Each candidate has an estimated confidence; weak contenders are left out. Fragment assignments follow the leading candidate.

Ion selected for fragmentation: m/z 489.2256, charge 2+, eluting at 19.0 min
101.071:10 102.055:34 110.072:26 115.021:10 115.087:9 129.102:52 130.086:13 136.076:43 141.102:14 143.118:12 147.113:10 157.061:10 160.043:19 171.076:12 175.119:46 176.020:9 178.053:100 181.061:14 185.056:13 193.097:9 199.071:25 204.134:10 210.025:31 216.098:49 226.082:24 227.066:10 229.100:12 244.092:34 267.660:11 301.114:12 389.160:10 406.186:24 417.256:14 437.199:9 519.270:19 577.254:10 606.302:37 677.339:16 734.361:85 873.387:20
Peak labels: 175.119 y1 +R, 406.186 y3 +C[+57.0215]A, 519.270 y4 +L, 606.302 y5 +S, 677.339 y6 +A, 734.361 y7 +G, 244.092 b2 +NE, 301.114 b3 +G, 389.160 y3-NH3, 226.082 b2-H2O, 227.066 b2-NH3, 216.098 a2, 102.055 imm(E)
Sequence: NEGASLC[+57.0215]AR
P(correct): 0.99
Monoisotopic mass: 976.4396 Da | Precursor mass error: -3.0 ppm | Explained intensity: 43% | Bonds covered: 6 of 8 | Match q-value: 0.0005 | Order not shown by the fragments: N1-E2, C7-A8

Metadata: The sample was sourced from Macrostomum lignano. Sample details: strain: DV1; material: adhesive footprints. Digestion of the proteins employed trypsin. Instrument: Q Exactive (fragmentation by HCD).